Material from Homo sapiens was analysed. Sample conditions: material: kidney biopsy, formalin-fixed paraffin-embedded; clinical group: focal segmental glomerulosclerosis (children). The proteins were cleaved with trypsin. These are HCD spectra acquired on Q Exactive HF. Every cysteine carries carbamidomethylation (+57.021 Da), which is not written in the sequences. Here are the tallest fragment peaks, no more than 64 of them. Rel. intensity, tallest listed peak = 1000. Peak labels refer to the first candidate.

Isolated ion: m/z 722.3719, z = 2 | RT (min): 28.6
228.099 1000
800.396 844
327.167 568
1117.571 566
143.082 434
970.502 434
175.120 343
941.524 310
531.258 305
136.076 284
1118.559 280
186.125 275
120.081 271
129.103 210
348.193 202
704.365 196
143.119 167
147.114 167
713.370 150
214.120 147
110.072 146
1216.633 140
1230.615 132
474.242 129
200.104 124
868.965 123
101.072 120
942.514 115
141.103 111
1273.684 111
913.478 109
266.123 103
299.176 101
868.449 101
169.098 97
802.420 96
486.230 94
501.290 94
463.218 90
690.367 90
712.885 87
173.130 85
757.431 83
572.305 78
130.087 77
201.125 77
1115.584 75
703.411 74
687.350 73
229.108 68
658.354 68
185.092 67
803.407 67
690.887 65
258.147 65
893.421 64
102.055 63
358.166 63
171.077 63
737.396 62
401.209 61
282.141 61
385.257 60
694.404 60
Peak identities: 175.12: y1 +R, 385.26: y3 +PL, 941.52: y8, 1115.58: y10 +SS, 1230.62: y11 +D, 214.12: b2 +NV, 186.13: a2, 713.37: prec-H2O^2, 101.07: imm. Q, 120.08: imm. F
Top candidate: NVDSSPSPFQPLR (99%)
PTMs: none
Formula: C63H98N18O21
Theoretical neutral mass: 1442.7154 Da
Precursor mass error: +9.6 ppm
Matched intensity: 17%
Backbone bonds with an ion: 5 of 12
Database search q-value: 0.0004
Source protein: Toll-like receptor 3 (TLR3, O15455)
Residues the ladder does not order: N1-V2, P6-Q10, P11-L12